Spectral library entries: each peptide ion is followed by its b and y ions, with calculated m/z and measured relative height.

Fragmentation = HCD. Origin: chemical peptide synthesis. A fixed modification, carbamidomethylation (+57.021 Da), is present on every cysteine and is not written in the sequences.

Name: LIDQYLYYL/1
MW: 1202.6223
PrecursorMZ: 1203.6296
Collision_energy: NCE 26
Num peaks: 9
227.175 7 b2
295.165 6 y2
342.202 7 b3
458.229 5 y3
470.261 19 b4
633.324 100 b5
746.408 44 b6
909.472 63 b7
1072.535 24 b8

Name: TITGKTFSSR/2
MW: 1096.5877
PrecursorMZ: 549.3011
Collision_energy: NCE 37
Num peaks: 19
175.119 11 y1
215.139 26 b2
251.155 1 b5 2+
262.151 3 y2
316.187 3 b3
349.183 7 y3
363.201 6 y6 2+
373.208 1 b4
391.711 6 y7 2+
442.235 26 y8 2+
496.251 20 y4
498.777 4 y9 2+
501.303 1 b5
597.299 57 y5
602.351 1 b6
725.394 12 y6
782.416 41 y7
883.463 100 y8
996.547 1 y9

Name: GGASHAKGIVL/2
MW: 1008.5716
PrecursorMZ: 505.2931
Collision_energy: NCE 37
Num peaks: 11
115.050 5 b2
132.102 100 y1
186.087 12 b3
231.170 38 y2
369.237 7 y7 2+
390.212 17 b9 2+
410.178 17 b5
481.215 33 b6
609.310 18 b7
666.332 49 b8
779.416 43 b9

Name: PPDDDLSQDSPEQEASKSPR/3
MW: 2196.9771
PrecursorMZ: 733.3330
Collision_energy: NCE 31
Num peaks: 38
175.119 7 y1
195.113 4 b2
272.172 18 y2
287.669 5 y5 2+
310.140 5 b3
323.188 12 y6 2+
359.204 35 y3
387.709 5 y7 2+
425.167 12 b4
451.738 14 y8 2+
487.299 14 y4
516.259 6 y9 2+
540.194 22 b5
564.786 100 y10 2+
574.331 39 y5
608.302 55 y11 2+
645.368 49 y6
653.278 32 b6
665.815 11 y12 2+
729.845 5 y13 2+
740.310 20 b7
773.361 12 y14 2+
774.410 45 y7
829.903 9 y15 2+
868.368 11 b8
887.416 8 y16 2+
902.469 32 y8
944.930 8 y17 2+
963.914 3 b18 2+
983.395 39 b9
1002.443 9 y18 2+
1031.512 19 y9
1050.969 23 y19 2+
1070.427 37 b10
1128.564 33 y10
1215.596 8 y11
1296.523 10 b12
1330.623 4 y12

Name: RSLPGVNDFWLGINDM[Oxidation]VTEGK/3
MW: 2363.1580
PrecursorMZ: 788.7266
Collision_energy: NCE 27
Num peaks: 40
147.113 5 y1
204.134 20 y2
244.140 1 b2
305.687 1 b6 2+
333.177 10 y3
357.224 24 b3
362.709 1 b7 2+
420.222 12 b8 2+
434.225 22 y4
455.203 4 y8 2+
493.756 8 b9 2+
511.299 5 b5
511.745 3 y9 2+
533.293 6 y5
540.255 3 y10 2+
586.796 39 b10 2+
596.798 13 y11 2+
610.367 17 b6
643.338 13 b11 2+
671.849 19 b12 2+
680.328 8 y6
689.837 6 y12 2+
724.410 7 b7
728.391 4 b13 2+
795.355 14 y7
839.437 46 b8
909.398 46 y8
916.443 3 b16 2+
986.505 81 b9
1004.478 2 y18 2+
1016.501 12 b18 2+
1022.482 15 y9
1079.504 100 y10
1109.533 2 b20 2+
1172.585 45 b10
1192.588 29 y11
1285.669 14 b11
1342.690 14 b12
1378.667 7 y12
1455.774 4 b13

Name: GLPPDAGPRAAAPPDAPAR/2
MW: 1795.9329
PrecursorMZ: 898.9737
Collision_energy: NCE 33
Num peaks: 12
175.119 14 y1
343.209 8 y3
414.246 100 y4
623.836 6 y13 2+
659.355 76 y14 2+
716.868 5 y15 2+
723.378 14 y7
813.921 8 y17 2+
936.490 8 y10
1074.569 9 b12
1383.702 91 b15
1454.739 10 b16

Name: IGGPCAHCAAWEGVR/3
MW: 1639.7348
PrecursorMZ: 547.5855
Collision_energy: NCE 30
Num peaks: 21
171.113 8 b2
175.119 3 y1
228.134 2 b3
323.669 1 y5 2+
331.209 8 y3
460.251 8 y4
474.721 1 y8 2+
543.251 4 y9 2+
578.769 3 y10 2+
646.331 9 y5
658.785 4 y11 2+
707.311 16 y12 2+
717.368 7 y6
735.822 25 y13 2+
764.333 100 y14 2+
788.405 7 y7
948.436 12 y8
995.419 1 b10
1085.495 8 y9
1156.532 3 y10
1316.562 1 y11

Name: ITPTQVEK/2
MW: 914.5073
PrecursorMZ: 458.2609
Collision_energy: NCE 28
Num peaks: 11
147.113 2 y1
215.139 33 b2
276.155 1 y2
302.669 1 y5 2+
351.195 92 y6 2+
375.224 2 y3
401.719 7 y7 2+
503.282 4 y4
604.330 8 y5
701.383 100 y6
802.430 8 y7

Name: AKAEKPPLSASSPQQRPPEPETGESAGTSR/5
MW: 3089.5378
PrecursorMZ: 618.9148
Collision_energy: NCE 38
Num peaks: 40
175.119 14 y1
200.139 22 b2
246.132 2 y5 2+
262.151 8 y2
271.176 5 b3
289.648 2 y6 2+
313.187 2 b6 2+
354.170 3 y7 2+
361.713 2 b7 2+
363.199 11 y3
400.219 9 b4
418.255 3 b8 2+
420.220 100 y4
433.204 1 y9 2+
461.771 4 b9 2+
491.257 47 y5
497.290 4 b10 2+
528.314 10 b5
540.806 5 b11 2+
546.252 2 y11 2+
559.641 10 b16 3+
578.289 72 y6
584.322 11 b12 2+
591.992 1 b17 3+
624.343 1 b18 3+
625.367 3 b6
667.357 6 b19 3+
696.878 1 b14 2+
707.332 14 y7
764.353 25 y8
838.958 3 b16 2+
865.401 17 y9
922.536 3 b9
962.461 2 y18 2+
993.573 4 b10
994.444 2 y10
1000.532 7 b19 2+
1080.605 3 b11
1091.496 1 y11
1167.637 8 b12

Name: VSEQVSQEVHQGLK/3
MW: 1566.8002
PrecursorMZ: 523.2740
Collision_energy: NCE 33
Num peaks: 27
147.113 39 y1
159.113 71 y3 2+
187.108 56 b2
260.197 7 y2
291.672 4 y5 2+
316.150 3 b3
317.218 28 y3
341.206 5 y6 2+
405.727 4 y7 2+
444.209 38 b4
445.277 30 y4
469.756 14 y8 2+
513.272 100 y9 2+
543.277 5 b5
562.807 59 y10 2+
582.336 59 y5
626.836 37 y11 2+
681.404 34 y6
691.357 36 y12 2+
711.355 3 b13 2+
734.873 97 y13 2+
810.447 39 y7
887.411 4 b8
938.505 18 y8
1025.537 81 y9
1124.606 26 y10
1252.664 3 y11

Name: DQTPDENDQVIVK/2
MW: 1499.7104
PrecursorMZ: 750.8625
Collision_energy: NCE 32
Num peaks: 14
147.113 20 y1
244.093 100 b2
246.181 12 y2
345.140 32 b3
359.265 15 y3
578.796 52 y10 2+
586.392 9 y5
629.320 9 y11 2+
701.419 6 y6
815.462 10 y7
944.505 16 y8
1059.532 18 y9
1156.584 98 y10
1257.632 19 y11

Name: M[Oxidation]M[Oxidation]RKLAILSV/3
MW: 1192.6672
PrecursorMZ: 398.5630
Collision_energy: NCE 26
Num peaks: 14
118.086 92 y1
205.118 86 y2
295.078 2 b2
318.202 2 y3
346.683 6 b5 2+
382.201 12 b6 2+
431.286 4 y4
438.743 100 b7 2+
495.285 57 b8 2+
538.801 26 b9 2+
579.274 2 b4
692.358 8 b5
763.395 8 b6
876.479 12 b7